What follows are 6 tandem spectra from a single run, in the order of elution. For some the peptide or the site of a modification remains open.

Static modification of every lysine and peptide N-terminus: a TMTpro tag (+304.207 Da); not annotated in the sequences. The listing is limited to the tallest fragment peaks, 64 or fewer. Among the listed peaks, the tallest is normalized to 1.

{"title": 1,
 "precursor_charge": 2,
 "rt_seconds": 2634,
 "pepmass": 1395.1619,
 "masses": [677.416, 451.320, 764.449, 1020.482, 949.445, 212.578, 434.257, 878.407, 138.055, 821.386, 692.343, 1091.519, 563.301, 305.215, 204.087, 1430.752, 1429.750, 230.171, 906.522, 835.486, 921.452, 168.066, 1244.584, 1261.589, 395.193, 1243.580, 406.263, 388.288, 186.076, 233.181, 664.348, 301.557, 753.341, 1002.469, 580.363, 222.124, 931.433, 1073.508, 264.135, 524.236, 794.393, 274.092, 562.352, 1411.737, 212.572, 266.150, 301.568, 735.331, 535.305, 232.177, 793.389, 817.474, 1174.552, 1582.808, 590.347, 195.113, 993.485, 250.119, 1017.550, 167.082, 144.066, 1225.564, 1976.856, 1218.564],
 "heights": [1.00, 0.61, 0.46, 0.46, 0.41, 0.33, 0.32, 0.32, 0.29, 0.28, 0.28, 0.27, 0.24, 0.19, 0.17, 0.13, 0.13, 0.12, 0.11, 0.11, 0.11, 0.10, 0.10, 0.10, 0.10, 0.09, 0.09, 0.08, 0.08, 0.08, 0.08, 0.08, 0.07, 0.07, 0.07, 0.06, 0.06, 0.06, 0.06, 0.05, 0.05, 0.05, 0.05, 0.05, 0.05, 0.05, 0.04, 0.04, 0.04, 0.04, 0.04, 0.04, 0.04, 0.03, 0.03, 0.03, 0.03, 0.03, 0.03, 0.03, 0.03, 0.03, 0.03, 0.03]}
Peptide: EEEEGAAATS(ph)PPAEEAASPEK as its M+1 isotope
Match confidence: 80%
Competing matches: EEEEGAAAT(ph)SPPAEEAASPEK as its M+1 isotope 15%
Same sequence; the site is what is uncertain.
Source protein: Neurofilament heavy polypeptide (Nefh, P19246)
Observed mass: 2788.309 Da (M+1 peak)
Ions assigned under the best match: {"451.320": "y1 +K", "580.363": "y2 +E", "677.416": "y3 +P", "764.449": "y4 +S", "835.486": "y5 +A", "906.522": "y6 +A", "1429.750": "y11", "434.257": "b1 +E", "563.301": "b2 +E", "692.343": "b3 +E", "821.386": "b4 +E", "878.407": "b5 +G", "949.445": "b6 +A", "1020.482": "b7 +A", "1091.519": "b8 +A", "562.352": "y2-H2O", "817.474": "y5-H2O", "1017.550": "y7-H2O", "1411.737": "y11-H2O", "931.433": "b6-H2O", "1002.469": "b7-H2O", "1073.508": "b8-H2O", "1174.552": "b9-H2O", "1261.589": "b10-H3PO4", "406.263": "a1", "535.305": "a2", "664.348": "a3", "793.389": "a4", "921.452": "a6", "195.113": "internal-PP", "266.150": "internal-PPA", "395.193": "internal-PPAE", "524.236": "internal-PPAEE", "305.215": "intact tag", "794.393": "a4 isotope", "1430.752": "y11 isotope"}

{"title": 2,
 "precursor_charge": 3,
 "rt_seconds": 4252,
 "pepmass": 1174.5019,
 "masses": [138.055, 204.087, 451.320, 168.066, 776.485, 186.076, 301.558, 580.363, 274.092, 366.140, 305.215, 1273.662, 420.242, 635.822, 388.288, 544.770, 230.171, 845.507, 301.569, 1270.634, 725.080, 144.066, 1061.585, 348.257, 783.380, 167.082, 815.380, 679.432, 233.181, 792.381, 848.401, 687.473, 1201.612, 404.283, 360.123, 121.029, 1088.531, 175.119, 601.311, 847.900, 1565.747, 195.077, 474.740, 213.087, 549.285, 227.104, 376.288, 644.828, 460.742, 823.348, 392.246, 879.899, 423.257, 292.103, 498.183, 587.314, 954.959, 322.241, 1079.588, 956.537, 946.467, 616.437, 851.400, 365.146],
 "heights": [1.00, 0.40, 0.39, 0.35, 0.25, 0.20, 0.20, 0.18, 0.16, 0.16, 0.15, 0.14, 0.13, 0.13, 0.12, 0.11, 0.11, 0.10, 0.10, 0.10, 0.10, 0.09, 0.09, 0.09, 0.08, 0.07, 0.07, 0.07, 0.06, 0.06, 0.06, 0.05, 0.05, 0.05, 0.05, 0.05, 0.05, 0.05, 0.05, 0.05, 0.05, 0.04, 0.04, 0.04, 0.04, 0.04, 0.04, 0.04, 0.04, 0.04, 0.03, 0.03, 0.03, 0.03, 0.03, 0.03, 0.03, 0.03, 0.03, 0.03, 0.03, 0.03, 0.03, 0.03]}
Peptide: DENERAS(ph)LS(ph)PM(ox)DEPVPDSES(ph)PVEK
Match confidence: 98%
PTMs: phosphorylation on S7, phosphorylation on S9, oxidation on M11 and phosphorylation on S20
Calculated monoisotopic mass: 3520.4892 Da
Mass error: -1.5 ppm
Source protein: Microtubule-associated protein 1B (Map1b, P14873)
Observed mass: 3520.484 Da
Ions assigned: {"451.320": "y1 +K", "580.363": "y2 +E", "679.432": "y3 +V", "776.485": "y4 +P", "420.242": "b1 +D", "549.285": "b2 +E", "474.740": "b5++ +NER", "845.507": "y5-H3PO4", "423.257": "y5-H3PO4++", "1061.585": "y7-H3PO4", "1273.662": "y9-H3PO4", "1088.531": "b7-H3PO4", "544.770": "b7-H3PO4++", "1201.612": "b8-H3PO4", "601.311": "b8-H3PO4++", "392.246": "a1", "360.123": "internal-PM(ox)D", "305.215": "intact tag"}

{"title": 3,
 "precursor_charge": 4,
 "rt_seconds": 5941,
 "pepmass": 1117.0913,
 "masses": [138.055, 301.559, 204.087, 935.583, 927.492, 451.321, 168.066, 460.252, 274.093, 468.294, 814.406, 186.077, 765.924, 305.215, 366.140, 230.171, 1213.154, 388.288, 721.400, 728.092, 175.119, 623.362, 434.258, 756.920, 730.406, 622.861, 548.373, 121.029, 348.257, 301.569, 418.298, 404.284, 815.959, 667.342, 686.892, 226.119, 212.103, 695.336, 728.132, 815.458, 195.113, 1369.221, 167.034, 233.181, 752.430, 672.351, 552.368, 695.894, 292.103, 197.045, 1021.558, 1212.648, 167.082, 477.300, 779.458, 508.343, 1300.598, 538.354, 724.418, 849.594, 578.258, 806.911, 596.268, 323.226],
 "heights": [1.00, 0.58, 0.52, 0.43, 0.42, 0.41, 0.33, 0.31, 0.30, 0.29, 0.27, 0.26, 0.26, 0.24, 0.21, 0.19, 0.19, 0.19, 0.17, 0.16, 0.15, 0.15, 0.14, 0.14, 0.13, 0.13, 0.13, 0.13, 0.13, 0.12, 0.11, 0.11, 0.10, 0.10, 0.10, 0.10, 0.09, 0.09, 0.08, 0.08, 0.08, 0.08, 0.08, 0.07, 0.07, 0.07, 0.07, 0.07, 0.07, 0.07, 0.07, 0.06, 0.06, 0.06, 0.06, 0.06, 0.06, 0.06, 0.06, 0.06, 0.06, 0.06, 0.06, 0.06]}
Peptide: EKS(ph)PPDQSAVPNTPPSTPVKLEEDLPQEPTSR as its M+2 isotope
Match confidence: 90%
PTMs: phosphorylation on S3
Calculated monoisotopic mass: 4462.3090 Da
Source protein: Alpha-adducin (Add1, Q9QYC0)
Observed mass: 4464.336 Da (M+2 peak)
Ions assigned: {"175.119": "y1 +R", "460.252": "y4 +PTS", "814.406": "y7 +PQE", "927.492": "y8 +L", "1300.598": "y11 +EED", "1021.558": "y15++", "1212.648": "y19++", "434.258": "b1 +E", "935.583": "b3-H3PO4", "468.294": "b3-H3PO4++", "622.861": "b6-H3PO4++", "686.892": "b7-H3PO4++", "730.406": "b8-H3PO4++", "765.924": "b9-H3PO4++", "815.458": "b10-H3PO4++", "596.268": "internal-PPDQSA", "305.215": "intact tag", "623.362": "b6-H3PO4++ isotope", "815.959": "b10-H3PO4++ isotope", "1213.154": "y19++ isotope"}

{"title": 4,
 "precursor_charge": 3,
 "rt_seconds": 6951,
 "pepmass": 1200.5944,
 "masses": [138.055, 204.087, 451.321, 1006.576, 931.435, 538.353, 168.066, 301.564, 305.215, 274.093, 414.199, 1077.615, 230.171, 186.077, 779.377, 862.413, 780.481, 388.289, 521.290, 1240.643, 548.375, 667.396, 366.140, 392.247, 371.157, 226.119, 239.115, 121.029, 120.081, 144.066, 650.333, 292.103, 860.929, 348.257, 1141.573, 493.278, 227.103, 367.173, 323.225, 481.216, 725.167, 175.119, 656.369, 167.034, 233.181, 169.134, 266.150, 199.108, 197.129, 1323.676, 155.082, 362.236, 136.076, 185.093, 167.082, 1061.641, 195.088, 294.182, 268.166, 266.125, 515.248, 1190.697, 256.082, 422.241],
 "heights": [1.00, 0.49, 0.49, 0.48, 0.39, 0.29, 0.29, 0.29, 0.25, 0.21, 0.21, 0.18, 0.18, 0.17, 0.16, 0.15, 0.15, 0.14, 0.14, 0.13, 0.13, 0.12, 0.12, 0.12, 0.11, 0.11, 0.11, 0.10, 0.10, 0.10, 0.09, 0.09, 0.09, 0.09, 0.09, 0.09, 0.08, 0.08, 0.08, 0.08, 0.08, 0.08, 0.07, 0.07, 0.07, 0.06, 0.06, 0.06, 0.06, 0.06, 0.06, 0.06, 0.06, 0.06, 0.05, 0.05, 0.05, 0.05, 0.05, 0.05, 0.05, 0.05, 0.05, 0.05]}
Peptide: SEEET(ph)S(ph)PLVTHQNPAGPVAIAPELESK as its M+1 isotope
Match confidence: 60%
Competing matches: SEEETS(ph)PLVT(ph)HQNPAGPVAIAPELESK as its M+1 isotope 15%; SEEET(ph)SPLVT(ph)HQNPAGPVAIAPELESK as its M+1 isotope 10%
Same sequence; the site is what is uncertain.
Source protein: Neutral amino acid transporter A (Slc1a4, O35874)
Observed mass: 3598.761 Da (M+1 peak)
Ions assigned under the best match: {"451.321": "y1 +K", "538.353": "y2 +S", "667.396": "y3 +E", "780.481": "y4 +L", "1006.576": "y6 +PE", "1077.615": "y7 +A", "1190.697": "y8 +I", "392.247": "b1 +S", "521.290": "b2 +E", "650.333": "b3 +E", "779.377": "b4 +E", "862.413": "b5-H3PO4", "226.119": "internal-PAG", "268.166": "internal-PVA", "367.173": "internal-THQ", "422.241": "internal-PAGPV", "481.216": "internal-THQN", "493.278": "internal-PAGPVA", "305.215": "intact tag"}

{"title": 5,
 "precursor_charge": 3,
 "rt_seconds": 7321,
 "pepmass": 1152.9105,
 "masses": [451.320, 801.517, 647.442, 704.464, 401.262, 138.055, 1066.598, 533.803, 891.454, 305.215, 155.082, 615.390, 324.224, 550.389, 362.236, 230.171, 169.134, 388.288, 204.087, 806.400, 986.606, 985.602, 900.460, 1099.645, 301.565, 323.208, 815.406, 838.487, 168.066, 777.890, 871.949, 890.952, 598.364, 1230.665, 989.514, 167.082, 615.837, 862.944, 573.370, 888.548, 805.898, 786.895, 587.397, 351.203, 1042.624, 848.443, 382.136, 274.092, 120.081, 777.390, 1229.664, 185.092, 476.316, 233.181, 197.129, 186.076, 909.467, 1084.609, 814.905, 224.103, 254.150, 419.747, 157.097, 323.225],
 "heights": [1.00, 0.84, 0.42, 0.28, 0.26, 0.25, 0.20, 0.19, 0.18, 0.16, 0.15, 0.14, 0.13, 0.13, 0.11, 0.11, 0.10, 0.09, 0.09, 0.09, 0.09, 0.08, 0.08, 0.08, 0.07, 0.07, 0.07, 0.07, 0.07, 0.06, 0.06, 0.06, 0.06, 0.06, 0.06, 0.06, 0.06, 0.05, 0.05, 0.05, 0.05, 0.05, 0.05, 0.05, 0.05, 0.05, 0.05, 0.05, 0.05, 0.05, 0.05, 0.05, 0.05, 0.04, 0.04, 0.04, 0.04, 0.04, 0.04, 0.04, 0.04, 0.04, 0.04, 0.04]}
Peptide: GPRPGS(ph)LDYSS(ph)GEGLGLTFGGPSPGPVK as its M+2 isotope
Match confidence: 35%
Competing matches: GPRPGS(ph)LDYSSGEGLGLT(ph)FGGPSPGPVK as its M+2 isotope 30%; GPRPGS(ph)LDYS(ph)SGEGLGLTFGGPSPGPVK as its M+2 isotope 30%
Same sequence; the site is what is uncertain.
Source protein: SH3 and multiple ankyrin repeat domains protein 3 (Shank3, Q4ACU6)
Observed mass: 3455.710 Da (M+2 peak)
Ions assigned under the best match: {"451.320": "y1 +K", "550.389": "y2 +V", "647.442": "y3 +P", "324.224": "y3++", "704.464": "y4 +G", "801.517": "y5 +P", "401.262": "y5++", "888.548": "y6 +S", "985.602": "y7 +P", "1042.624": "y8 +G", "1099.645": "y9 +G", "362.236": "b1 +G", "615.390": "b3 +PR", "598.364": "b3-NH3", "838.487": "b6-H3PO4", "419.747": "b6-H3PO4++", "1066.598": "b8-H3PO4", "533.803": "b8-H3PO4++", "1229.664": "b9-H3PO4", "587.397": "a3", "155.082": "internal-PG", "157.097": "internal-PS-CO", "167.082": "internal-PS-H2O", "169.134": "internal-PV-CO", "185.092": "internal-PS", "197.129": "internal-PV", "254.150": "internal-GPV", "351.203": "internal-PGPV", "120.081": "immonium F", "305.215": "intact tag", "986.606": "y7 isotope", "1230.665": "b9-H3PO4 isotope"}

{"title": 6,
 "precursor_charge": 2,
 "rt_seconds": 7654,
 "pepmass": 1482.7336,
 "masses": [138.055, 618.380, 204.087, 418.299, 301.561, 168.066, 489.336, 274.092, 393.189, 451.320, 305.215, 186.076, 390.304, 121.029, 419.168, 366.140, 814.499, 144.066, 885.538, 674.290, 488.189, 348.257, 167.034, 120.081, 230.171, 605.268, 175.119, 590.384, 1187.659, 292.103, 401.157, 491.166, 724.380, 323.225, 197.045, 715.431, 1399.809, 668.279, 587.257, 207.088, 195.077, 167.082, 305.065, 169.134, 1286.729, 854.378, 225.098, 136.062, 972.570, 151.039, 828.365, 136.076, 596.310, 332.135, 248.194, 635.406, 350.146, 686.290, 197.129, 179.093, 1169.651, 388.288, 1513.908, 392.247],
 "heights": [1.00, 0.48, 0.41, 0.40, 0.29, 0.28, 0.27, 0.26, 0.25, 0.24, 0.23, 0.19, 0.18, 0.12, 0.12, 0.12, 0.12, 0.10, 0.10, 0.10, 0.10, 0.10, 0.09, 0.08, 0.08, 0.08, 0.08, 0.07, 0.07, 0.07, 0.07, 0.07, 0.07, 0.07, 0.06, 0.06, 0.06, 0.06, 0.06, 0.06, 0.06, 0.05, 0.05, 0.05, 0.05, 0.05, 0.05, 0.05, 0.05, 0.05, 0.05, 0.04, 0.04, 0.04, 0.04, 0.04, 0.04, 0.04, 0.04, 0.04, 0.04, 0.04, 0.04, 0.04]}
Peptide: LAEPVASSQVLIVAAAAPTS(ph)PDHS(ph)PA as its M+1 isotope
Match confidence: 75%
Competing matches: LAEPVASSQVLIVAAAAPT(ph)SPDHS(ph)PA as its M+1 isotope 15%
Same sequence; the site is what is uncertain.
Source protein: Voltage-dependent calcium channel beta subunit-associated regulatory protein (Cbarp, Q66L44)
Observed mass: 2963.453 Da (M+1 peak)
Ions assigned under the best match: {"491.166": "y4", "418.299": "b1 +L", "489.336": "b2 +A", "618.380": "b3 +E", "715.431": "b4 +P", "814.499": "b5 +V", "885.538": "b6 +A", "972.570": "b7 +S", "1187.659": "b9 +SQ", "1286.729": "b10 +V", "1399.809": "b11 +L", "393.189": "y4-H3PO4", "605.268": "y6-H3PO4", "1169.651": "b9-H2O", "390.304": "a1", "590.384": "a3", "350.146": "internal-PDH", "305.215": "intact tag"}

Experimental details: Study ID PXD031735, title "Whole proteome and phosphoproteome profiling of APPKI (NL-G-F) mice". The sample derives from Mus musculus. Brains lysed, digested, labeled with 16 TMT tags and pooled; basic pH RP fractionation, 95% phosphopeptide enrichment and 5% whole proteome; nano-LC 2.5 h (proteome) or 4 h (phospho) gradient on Q Exactive HF. Sample details: material: brain. Digestion of the proteins employed trypsin. The instrument in this experiment was Q Exactive HF; ions were fragmented by HCD.